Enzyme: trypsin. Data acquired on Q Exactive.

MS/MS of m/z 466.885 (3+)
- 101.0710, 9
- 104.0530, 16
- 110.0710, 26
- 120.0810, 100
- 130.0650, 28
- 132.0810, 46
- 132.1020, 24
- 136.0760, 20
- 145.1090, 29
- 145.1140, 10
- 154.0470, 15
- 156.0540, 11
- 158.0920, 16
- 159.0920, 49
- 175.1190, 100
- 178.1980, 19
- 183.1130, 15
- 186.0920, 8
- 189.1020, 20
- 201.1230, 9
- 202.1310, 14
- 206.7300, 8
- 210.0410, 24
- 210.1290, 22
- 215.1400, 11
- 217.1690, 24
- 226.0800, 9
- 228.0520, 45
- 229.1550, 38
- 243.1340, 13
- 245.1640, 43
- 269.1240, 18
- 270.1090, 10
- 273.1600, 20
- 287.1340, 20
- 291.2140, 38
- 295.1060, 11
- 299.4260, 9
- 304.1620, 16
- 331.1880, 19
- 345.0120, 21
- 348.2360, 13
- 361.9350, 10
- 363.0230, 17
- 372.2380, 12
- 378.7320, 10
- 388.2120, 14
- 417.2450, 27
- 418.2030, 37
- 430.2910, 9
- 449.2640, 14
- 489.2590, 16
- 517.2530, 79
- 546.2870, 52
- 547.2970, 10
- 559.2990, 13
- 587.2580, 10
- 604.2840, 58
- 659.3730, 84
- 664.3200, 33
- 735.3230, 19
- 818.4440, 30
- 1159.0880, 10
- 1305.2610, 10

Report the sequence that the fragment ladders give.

From precursor m/z 466.885 and charge 3+, the neutral mass comes to 1397.633 Da.

y series, C-terminal residue first, counted from water plus a proton (19.018):
y1 175.1190: +156.1012 = R
y2 304.1620: +129.0430 = E
y3 418.2030: +114.0410 = N
y4 604.2840: +186.0810 = W
y5 735.3230: +131.0390 = M
Interval from the last y ion to the full peptide (MH+): 663.32 = a stretch that the mass alone does not identify

From the N-terminus, the b series, with one proton (1.007) as its origin:
b1 202.1310: +201.1237 = G with the terminal +144.10
b2 388.2120: +186.0810 = W
b3 517.2530: +129.0410 = E
b4 664.3200: +147.0670 = F

The peptide that matches is [+144.1021]-GWEFMWNER, with a calculated mass of 1397.631 Da.

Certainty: 99%
Peak annotations: 104.05 = imm M; 120.08 = imm F; 145.11 = whole tag; 158.09 = y1-NH3; 159.09 = imm W; 175.12 = y1; 202.13 = b1; 287.13 = y2-NH3; 304.16 = y2; 388.21 = b2; 418.20 = y3; 489.26 = a3; 517.25 = b3; 587.26 = y4-NH3; 604.28 = y4; 664.32 = b4; 735.32 = y5